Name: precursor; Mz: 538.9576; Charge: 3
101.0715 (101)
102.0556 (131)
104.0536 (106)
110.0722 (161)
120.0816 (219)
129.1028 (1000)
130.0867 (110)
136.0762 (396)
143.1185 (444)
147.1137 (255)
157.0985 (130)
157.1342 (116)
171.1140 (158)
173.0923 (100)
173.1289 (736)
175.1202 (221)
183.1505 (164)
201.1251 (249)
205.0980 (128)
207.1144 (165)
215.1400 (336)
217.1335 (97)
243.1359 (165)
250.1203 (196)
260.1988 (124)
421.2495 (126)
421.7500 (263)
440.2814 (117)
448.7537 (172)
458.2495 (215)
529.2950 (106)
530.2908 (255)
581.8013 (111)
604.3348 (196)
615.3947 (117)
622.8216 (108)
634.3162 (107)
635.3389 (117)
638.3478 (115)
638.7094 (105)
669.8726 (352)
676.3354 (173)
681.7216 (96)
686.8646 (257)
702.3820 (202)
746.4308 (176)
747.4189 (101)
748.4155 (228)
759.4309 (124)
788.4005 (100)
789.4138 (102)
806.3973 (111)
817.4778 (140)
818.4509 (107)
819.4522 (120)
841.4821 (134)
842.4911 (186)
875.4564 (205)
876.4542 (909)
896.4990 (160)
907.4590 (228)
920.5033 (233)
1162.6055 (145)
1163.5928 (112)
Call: IEPLDTEAMAQIRK, probability 99%
Modifications: none | Molecular formula: C69H119N19O23S | Calculated monoisotopic mass: 1613.8447 Da | Mass error: +3.9 ppm | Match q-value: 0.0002 | Source protein: Nicotinate-nucleotide--dimethylbenzimidazole phosphoribosyltransferase (cobT, A0A8S0XBY8) | Position in protein: 22-35 | Organism: Acididesulfobacillus acetoxydans | Precursor neutral mass: 1613.851 Da | Order taken from the database: I1-E2, D5-E7, A10-R13
Assignments: 147.11 y1, 615.39 y5, 746.43 y6, 817.48 y7, 1162.61 y10, 581.80 y10^2+, 638.35 y11^2+, 686.86 y12^2+, 458.25 y12^3+, 243.14 b2, 129.10 y1-H2O, 130.09 y1-NH3, 215.14 a2, 101.07 immonium Q, 102.06 immonium E, 104.05 immonium M

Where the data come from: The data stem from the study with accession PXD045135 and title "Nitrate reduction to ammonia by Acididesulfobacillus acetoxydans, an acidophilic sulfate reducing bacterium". Source species: Acididesulfobacillus acetoxydans. The sample: strain: DSM 29876; material: cells; medium: anoxic basal medium with glycerol and yeast extract; time: mid-exponential phase; treatment: nitrate as electron acceptor (20 mM nitrate). Enzyme: trypsin. The spectra come from Orbitrap Exploris 480, and fragmentation was by HCD.